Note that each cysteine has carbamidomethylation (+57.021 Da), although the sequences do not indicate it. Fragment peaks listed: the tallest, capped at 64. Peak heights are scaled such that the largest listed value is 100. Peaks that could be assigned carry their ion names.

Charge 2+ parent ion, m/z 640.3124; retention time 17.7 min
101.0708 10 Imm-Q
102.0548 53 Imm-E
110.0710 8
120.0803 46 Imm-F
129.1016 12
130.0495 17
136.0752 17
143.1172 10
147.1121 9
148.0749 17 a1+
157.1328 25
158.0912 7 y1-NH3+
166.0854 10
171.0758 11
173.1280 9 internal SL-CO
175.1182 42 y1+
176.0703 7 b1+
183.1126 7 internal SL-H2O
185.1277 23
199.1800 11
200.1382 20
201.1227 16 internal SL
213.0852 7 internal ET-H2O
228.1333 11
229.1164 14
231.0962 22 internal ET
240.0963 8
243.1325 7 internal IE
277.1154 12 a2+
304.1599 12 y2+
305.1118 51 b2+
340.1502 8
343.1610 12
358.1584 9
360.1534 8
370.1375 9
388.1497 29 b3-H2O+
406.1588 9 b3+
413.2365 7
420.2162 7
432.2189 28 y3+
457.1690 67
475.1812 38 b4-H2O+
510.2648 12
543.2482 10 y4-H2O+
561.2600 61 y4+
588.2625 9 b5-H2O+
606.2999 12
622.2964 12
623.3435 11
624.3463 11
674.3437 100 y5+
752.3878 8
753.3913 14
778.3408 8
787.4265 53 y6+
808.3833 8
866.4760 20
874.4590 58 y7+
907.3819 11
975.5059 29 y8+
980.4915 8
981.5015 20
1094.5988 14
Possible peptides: {"(fo)-FETSLIEQER": "90%"}
Formula: C55H86N14O21 | Precursor mass error: +0.8 ppm | Share of listed intensity explained: 60% | Cleavages seen: 9 of 9 | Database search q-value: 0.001 | Organism: Dictyostelium discoideum | Observed mass: 1278.610 Da | Stretches of unproven order: none

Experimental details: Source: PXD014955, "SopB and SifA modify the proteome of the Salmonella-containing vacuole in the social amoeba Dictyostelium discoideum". The study covers Dictyostelium discoideum and Salmonella enterica subsp. enterica serovar Typhimurium str. 14028S. Sample details: fraction: gel slice 6. The digesting enzyme was trypsin. Mass spectrometer Q Exactive, fragmentation HCD.